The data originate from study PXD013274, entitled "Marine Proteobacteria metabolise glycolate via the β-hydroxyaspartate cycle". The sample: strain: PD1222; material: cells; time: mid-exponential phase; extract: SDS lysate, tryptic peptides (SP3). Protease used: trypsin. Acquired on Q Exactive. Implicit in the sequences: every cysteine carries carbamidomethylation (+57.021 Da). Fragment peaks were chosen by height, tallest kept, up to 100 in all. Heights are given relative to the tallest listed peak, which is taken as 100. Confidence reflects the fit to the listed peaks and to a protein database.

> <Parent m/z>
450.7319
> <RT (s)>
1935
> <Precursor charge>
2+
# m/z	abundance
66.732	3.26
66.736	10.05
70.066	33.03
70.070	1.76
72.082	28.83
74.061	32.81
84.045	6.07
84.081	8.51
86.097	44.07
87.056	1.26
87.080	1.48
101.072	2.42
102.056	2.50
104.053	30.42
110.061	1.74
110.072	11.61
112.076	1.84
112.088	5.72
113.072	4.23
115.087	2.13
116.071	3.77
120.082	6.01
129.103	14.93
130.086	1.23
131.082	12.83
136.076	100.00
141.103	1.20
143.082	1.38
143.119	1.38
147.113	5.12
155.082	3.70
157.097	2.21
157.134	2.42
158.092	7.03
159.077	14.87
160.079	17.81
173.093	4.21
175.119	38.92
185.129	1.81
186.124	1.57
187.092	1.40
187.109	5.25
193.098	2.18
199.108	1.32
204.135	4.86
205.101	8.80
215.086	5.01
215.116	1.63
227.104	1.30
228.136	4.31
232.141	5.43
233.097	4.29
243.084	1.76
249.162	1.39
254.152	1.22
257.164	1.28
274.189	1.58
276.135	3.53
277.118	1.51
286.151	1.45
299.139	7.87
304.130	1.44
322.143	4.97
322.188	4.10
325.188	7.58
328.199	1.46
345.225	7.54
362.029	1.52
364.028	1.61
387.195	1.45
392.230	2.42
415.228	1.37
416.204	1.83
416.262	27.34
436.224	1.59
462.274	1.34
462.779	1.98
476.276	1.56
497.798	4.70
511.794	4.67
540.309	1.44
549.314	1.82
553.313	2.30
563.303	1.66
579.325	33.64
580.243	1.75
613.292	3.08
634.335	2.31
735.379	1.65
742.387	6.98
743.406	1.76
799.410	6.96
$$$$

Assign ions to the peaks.
y1+ 175.119, y2+ 232.141, y3+ 345.225, y4+ 416.262, y5+ 579.325, y6+ 742.387, y7+ 799.410, b2+ 159.077, b3+ 322.143, y1-NH3+ 158.092, y2-NH3+ 215.116, y3-NH3+ 328.199, b3-H2O+ 304.130, a1+ 74.061, a2+ 131.082, int. AL-CO 157.134, int. AL 185.129, imm L/I 86.097, imm R-NH3 112.088, imm Y 136.076

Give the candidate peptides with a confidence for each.
1. TGYYALGR | 99%

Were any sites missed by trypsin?
Zero.

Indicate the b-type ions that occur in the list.
b2 and b3.

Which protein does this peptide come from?
Glycosyl transferase family 2 (Pden_1948, A1B3E6), residues 162 to 169.